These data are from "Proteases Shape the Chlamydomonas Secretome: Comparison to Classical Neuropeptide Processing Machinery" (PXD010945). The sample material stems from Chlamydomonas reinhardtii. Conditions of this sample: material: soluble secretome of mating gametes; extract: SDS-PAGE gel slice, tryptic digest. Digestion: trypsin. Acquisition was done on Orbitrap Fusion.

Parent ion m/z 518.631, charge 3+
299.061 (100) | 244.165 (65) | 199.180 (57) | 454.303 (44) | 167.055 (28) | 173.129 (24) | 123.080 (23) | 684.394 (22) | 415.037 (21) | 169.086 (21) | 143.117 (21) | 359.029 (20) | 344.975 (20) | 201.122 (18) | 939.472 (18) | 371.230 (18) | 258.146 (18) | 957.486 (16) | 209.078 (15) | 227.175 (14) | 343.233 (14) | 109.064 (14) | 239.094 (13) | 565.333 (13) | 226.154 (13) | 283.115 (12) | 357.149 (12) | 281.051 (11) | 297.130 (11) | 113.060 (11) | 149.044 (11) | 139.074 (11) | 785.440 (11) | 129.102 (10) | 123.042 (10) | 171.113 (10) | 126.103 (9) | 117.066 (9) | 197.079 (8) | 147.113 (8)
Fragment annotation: y1 +K = 147.113; y2 +P = 244.165; y4 +PL = 454.303; y6 +TE = 684.394; y7 +T = 785.440; y9 +GD = 957.486; b2 +II = 227.175; y1-H2O = 129.102; y2-H2O = 226.154; y5-H2O = 565.333; y9-H2O = 939.472; a2 = 199.180; internal SLG = 258.146; internal ISLG = 371.230
Best candidate: IISLGIGDTTEPLPK
Probability correct: 99%
Mods: none
Monoisotopic mass: 1552.8712 Da
Backbone bonds with an ion: 7 of 14
Protein's organism: Chlamydomonas reinhardtii
Neutral mass: 1552.871 Da
Order not shown by the fragments: S3-I6, G7-D8, T10-E11, P12-L13